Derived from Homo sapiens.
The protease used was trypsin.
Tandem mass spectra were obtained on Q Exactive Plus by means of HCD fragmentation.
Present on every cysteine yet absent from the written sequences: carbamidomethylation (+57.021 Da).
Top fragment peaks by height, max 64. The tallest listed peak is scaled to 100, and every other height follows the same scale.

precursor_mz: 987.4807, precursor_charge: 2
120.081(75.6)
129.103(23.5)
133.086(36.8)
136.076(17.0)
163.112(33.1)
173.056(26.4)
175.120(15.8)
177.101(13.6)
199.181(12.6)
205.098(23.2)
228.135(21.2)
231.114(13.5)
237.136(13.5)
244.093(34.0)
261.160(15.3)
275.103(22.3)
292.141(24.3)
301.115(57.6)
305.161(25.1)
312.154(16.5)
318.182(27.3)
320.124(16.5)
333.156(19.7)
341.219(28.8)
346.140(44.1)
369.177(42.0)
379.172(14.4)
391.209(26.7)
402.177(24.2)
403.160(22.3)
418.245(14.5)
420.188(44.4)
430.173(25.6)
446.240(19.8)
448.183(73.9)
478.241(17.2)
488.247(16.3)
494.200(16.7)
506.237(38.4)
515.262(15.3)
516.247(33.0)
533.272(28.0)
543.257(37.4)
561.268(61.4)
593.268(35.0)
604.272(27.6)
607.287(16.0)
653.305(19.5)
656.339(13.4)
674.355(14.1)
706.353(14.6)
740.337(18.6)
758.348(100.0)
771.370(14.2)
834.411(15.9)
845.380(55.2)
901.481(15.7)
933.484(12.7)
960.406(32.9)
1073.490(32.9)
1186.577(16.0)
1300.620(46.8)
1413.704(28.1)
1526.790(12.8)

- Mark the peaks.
  604.272 y5, 758.348 y7, 845.380 y8, 960.406 y9, 1073.490 y10, 1186.577 y11, 1300.620 y12, 1413.704 y13, 1526.790 y14, 173.056 b2, 244.093 b3, 301.115 b4, 448.183 b5, 561.268 b6, 674.355 b7, 901.481 b9, 740.337 y7-H2O, 430.173 b5-H2O, 543.257 b6-H2O, 656.339 b7-H2O, 771.370 b8-NH3, 420.188 a5, 533.272 a6, 177.101 internal GF-CO, 205.098 internal GF, 228.135 internal IN, 237.136 internal HV, 261.160 internal FL, 292.141 internal PGH, 318.182 internal GFL, 333.156 internal GAGF, 341.219 internal LIN, 379.172 internal SPGH, 391.209 internal PGHV, 506.237 internal PGHVD, 653.305 internal PGHVDF, 120.081 imm(F)

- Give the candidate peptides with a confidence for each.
  DGAGFLINLIDSPGHVDFS
Match confidence: 0.99
Could also be: -

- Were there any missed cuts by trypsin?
  No missed cleavages.